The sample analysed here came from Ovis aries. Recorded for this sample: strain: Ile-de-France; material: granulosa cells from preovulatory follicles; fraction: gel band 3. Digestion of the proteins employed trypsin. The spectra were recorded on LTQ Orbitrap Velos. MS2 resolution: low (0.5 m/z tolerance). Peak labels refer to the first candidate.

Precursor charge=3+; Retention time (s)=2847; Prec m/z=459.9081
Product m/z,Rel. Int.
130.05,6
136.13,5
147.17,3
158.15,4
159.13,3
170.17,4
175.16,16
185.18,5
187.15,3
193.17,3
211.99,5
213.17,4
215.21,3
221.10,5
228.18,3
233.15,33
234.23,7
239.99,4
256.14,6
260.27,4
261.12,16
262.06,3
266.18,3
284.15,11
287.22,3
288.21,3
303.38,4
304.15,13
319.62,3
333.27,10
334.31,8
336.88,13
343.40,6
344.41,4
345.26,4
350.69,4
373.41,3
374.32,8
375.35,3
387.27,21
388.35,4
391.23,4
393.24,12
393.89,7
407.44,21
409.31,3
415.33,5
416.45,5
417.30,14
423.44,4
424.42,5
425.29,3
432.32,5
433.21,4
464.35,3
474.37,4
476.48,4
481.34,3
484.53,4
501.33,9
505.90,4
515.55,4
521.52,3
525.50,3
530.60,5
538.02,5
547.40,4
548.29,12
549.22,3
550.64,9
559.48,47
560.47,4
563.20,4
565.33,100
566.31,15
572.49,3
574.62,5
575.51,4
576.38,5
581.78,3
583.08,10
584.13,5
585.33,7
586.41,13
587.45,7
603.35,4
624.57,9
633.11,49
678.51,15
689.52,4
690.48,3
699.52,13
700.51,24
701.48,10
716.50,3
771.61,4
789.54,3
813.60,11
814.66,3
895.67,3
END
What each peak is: y1 +R 175.16; y2 +E 304.15; y4 +NM(+15.99) 565.33; y5 +L 678.51; y8^2 +RPW 559.48; y9^2 +F 633.11; b2 +LF 261.12; b3 +R 417.30; b5 +PW 700.51; b6 +L 813.60; b6^2 407.44; y4-NH3 548.29; a2 233.15; y4-NH3 M+1 549.22; y4 M+1 566.31; b5 M+1 701.48; b6 M+1 814.66
Candidates:
- LFRPWLNM(+15.99)ER, confident
Modified residues: oxidation on M8
Error: +0.1 ppm
Intensity explained: 48%
Bonds covered: 7 of 9
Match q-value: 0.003